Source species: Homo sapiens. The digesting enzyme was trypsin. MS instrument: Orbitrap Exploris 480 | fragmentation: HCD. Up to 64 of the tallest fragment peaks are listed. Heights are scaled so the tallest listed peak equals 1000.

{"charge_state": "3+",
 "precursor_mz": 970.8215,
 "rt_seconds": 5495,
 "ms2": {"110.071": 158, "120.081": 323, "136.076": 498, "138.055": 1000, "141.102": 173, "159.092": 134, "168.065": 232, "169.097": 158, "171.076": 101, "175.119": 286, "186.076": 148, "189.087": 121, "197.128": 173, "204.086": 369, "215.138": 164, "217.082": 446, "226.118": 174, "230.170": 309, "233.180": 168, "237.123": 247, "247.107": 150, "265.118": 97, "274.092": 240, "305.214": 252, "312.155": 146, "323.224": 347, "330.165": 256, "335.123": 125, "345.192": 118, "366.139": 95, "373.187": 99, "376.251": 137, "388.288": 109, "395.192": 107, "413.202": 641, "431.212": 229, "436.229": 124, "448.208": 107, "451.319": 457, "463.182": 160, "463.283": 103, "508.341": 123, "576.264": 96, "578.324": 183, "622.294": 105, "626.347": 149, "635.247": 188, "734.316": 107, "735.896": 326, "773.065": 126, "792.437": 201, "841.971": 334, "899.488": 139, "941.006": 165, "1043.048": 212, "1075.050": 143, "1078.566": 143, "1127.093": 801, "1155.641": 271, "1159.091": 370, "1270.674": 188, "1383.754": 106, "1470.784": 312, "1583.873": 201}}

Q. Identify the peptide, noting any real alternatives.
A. TDITYPAGFM[Oxidation]DVISIDK[TMTpro]TGENFR
Probability correct: 95%
Runners-up: n/a

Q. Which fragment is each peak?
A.
imm F: 120.08
imm Y: 136.08
internal PA-CO: 141.10
internal PA: 169.10
y1+: 175.12
a2+: 189.09
internal IT-H2O: 197.13
internal IT: 215.14
b2+: 217.08
internal PAG: 226.12
internal TY-CO: 237.12
internal TY-H2O: 247.11
internal TY: 265.12
intact tag: 305.21
b3-H2O+: 312.16
b3+: 330.17
internal PAGF: 373.19
b4-H2O+: 413.20
b4+: 431.21
y3+: 436.23
b5-H2O+: 576.26
y7++: 578.32
y5+: 622.29
internal PAGFM[Oxidation]D: 635.25
y10++: 735.90
y11++: 792.44
y12++: 841.97
y13++: 899.49
y16-CH4SO++: 1043.05
y16++: 1075.05
y18-CH4SO++: 1127.09
y7+: 1155.64
y18++: 1159.09
y8+: 1270.67
y9+: 1383.75
y10+: 1470.78
y11+: 1583.87

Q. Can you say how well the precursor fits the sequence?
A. Computed m/z 970.8220, giving -0.5 ppm error.